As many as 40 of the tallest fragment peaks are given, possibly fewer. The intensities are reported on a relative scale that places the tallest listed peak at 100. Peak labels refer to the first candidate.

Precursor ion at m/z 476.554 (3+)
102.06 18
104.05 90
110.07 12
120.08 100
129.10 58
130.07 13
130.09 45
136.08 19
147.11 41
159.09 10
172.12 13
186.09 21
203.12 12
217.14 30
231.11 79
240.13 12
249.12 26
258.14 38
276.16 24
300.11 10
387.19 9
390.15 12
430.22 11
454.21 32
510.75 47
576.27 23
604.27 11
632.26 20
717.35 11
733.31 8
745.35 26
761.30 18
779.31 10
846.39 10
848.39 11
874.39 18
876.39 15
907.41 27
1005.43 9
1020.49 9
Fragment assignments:
- y(1), 147.11
- y(2), 276.16
- y(6), 907.41
- y(6)++, 454.21
- y(7), 1020.49
- y(7)++, 510.75
- y(8)++, 576.27
- y(1)-H2O, 129.10
- y(1)-NH3, 130.09
- y(2)-H2O, 258.14
- y(3)-H2O, 387.19
- b(3)-H2O, 390.15
- a(1), 102.06
- a(2), 249.12
- int LC[Carbamidomethyl]R, 430.22
- int C[Carbamidomethyl]RWE, 632.26
- imm M, 104.05
- imm F, 120.08
- imm W, 159.09
Potential peptides:
#1 EFMLC[Carbamidomethyl]RWEEK, 0.99
Mods: carbamidomethylation on C5 | Molecular formula: C63H94N16O18S2 | Theoretical neutral mass: 1426.6373 Da | Explained intensity: 64% | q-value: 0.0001 | Source protein: NADH dehydrogenase [ubiquinone] 1 alpha subcomplex subunit 8 (Ndufa8, Q9DCJ5) | Location: 42-51 | Organism: Mus musculus | Observed mass: 1426.640 Da | Order not shown by the fragments: E1-F2, C5-E8

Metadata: Source species: Mus musculus. Conditions of this sample: fraction: SAX fraction pH 3. The sample was digested using trypsin. Fragmentation type: HCD.